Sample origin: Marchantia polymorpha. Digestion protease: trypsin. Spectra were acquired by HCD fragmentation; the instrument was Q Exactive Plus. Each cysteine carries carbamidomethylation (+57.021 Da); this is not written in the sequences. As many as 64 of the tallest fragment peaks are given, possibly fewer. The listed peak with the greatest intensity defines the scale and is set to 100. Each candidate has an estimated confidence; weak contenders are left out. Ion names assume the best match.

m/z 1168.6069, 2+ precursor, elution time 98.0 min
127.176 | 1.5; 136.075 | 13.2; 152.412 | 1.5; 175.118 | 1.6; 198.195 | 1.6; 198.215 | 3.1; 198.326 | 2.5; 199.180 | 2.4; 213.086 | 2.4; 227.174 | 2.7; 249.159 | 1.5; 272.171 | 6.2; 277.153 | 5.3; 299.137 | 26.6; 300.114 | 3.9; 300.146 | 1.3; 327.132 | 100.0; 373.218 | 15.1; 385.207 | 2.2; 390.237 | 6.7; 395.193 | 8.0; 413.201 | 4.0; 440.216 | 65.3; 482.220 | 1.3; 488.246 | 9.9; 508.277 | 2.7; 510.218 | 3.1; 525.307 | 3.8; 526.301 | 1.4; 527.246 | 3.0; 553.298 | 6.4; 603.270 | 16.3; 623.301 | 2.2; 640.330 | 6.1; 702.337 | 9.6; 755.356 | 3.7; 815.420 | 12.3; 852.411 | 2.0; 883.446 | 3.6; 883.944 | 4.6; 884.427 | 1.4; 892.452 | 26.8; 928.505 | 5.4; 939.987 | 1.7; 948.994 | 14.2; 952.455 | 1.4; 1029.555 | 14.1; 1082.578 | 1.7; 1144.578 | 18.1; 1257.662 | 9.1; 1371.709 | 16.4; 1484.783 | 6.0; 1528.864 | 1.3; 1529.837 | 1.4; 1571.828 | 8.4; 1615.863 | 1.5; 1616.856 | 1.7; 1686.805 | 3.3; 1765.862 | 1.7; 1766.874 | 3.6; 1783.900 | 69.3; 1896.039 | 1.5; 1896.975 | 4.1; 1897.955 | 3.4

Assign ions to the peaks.
- 327.132: b2+
- 1783.900: y16+
- 440.216: b3+
- 892.452: y16++
- 299.137: a2+
- 1144.578: y10+
- 1371.709: y12+
- 603.270: y5+
- 373.218: y3+
- 948.994: y17++
- 1029.555: y9+
- 136.075: immonium Y
- 815.420: y7+
- 488.246: y4+
- 702.337: y6+
- 1257.662: y11+
- 1571.828: y14+
- 390.237: int. YIL
- 553.298: b4+
- 272.171: y2+
- 640.330: int. PDSLNL
- 1484.783: y13+
- 928.505: y8+
- 277.153: int. YI
- 883.944: y16-NH3++
- 1896.975: y17+
- 413.201: int. LPDS
- 525.307: a4+
- 883.446: y16-H2O++
- 1766.874: y16-NH3+
- 527.246: int. PDSLN
- 227.174: int. IL
- 199.180: int. IL-CO
- 213.086: int. PD
- 852.411: b7+
- 939.987: y17-H2O++
- 1616.856: b14-H2O+
- 175.118: y1+
- 249.159: int. YI-CO

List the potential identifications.
#1 YYILPDSLNLDTLLVDDTPR (very high)

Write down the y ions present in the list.
y1, y2, y3, y4, y5, y6, y7, y8, y9, y10, y11, y12, y13, y14, y16 and y17.

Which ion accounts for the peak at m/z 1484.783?
m/z 1484.783 is labelled y13+, which refers to the last 13 residues (LNLDTLLVDDTPR), charge 1+.

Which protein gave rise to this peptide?
Small nuclear ribonucleoprotein Sm D1 (AXG93_1052s1160, A0A176VV48), residues 67 to 86.